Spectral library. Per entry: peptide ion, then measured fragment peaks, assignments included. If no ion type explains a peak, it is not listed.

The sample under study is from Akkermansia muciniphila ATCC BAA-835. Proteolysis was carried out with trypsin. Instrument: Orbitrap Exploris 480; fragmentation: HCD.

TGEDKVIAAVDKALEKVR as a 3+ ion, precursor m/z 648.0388
<pre>
- (102.055, 10.1) <E immonium>
- (115.086, 5.8) <AA-CO internal>
- (131.081, 6.9) <a2>
- (143.082, 5.6) <AA internal>
- (159.076, 19.7) <b2>
- (175.119, 18.7) <y1>
- (244.129, 29.9) <DK internal>
- (274.187, 6.1) <y2>
- (288.119, 12.4) <b3>
- (343.198, 6.2) <DKV internal>
- (358.229, 12.4) <y6^2>
- (402.283, 20.1) <y3>
- (403.146, 23.6) <b4>
- (413.761, 6.5) <y7-NH3^2>
- (422.275, 48.1) <y7^2>
- (479.787, 21.4) <y8^2>
- (531.238, 10.3) <b5>
- (531.326, 34.1) <y4>
- (552.336, 8.3) <y15^3>
- (564.842, 14.7) <y10^2>
- (595.352, 8.1) <y16^3>
- (600.359, 30.2) <y11^2>
- (612.296, 10.7) <b6-H2O>
- (614.354, 39.3) <y17^3>
- (630.309, 35.5) <b6>
- (640.844, 12.5) <b13-H2O^2>
- (642.033, 47.7) <prec-H2O^3>
- (644.410, 63.0) <y5>
- (649.852, 19.4) <b13^2>
- (656.901, 46.5) <y12^2>
- (697.431, 6.0) <y6-H2O>
- (706.436, 52.5) <y13^2>
- (715.448, 100.0) <y6>
- (743.394, 23.1) <b7>
- (770.485, 25.9) <y14^2>
- (814.433, 19.3) <b8>
- (827.998, 31.1) <y15^2>
- (843.545, 25.8) <y7>
- (885.468, 40.6) <b9>
- (892.523, 13.5) <y16^2>
- (921.026, 9.2) <y17^2>
- (958.570, 47.3) <y8>
- (984.539, 20.7) <b10>
- (1057.642, 10.7) <y9>
- (1099.564, 22.7) <b11>
- (1128.685, 7.7) <y10>
- (1199.711, 9.3) <y11>
</pre>
Confidence: almost certain

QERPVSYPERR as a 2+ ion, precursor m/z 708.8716
<pre>
- (112.087, 1.2) <R-NH3 immonium>
- (157.109, 1.9) <y1-H2O>
- (175.119, 51.6) <y1>
- (313.212, 1.6) <y2-H2O>
- (331.220, 8.3) <y2>
- (414.210, 7.1) <b3>
- (502.268, 1.3) <y8^2>
- (571.807, 1.5) <y9-NH3^2>
- (580.320, 7.6) <y9^2>
- (621.815, 11.2) <b10^2>
- (699.865, 68.9) <prec-H2O^2>
- (700.360, 100.0) <prec-NH3^2>
- (860.430, 2.6) <b7>
- (986.506, 1.5) <y8-NH3>
- (1003.531, 6.1) <y8>
- (1058.526, 1.2) <a9>
- (1086.523, 11.1) <b9>
- (1224.618, 1.9) <b10-H2O>
- (1225.601, 3.3) <b10-NH3>
- (1242.622, 29.4) <b10>
</pre>
Confidence: almost certain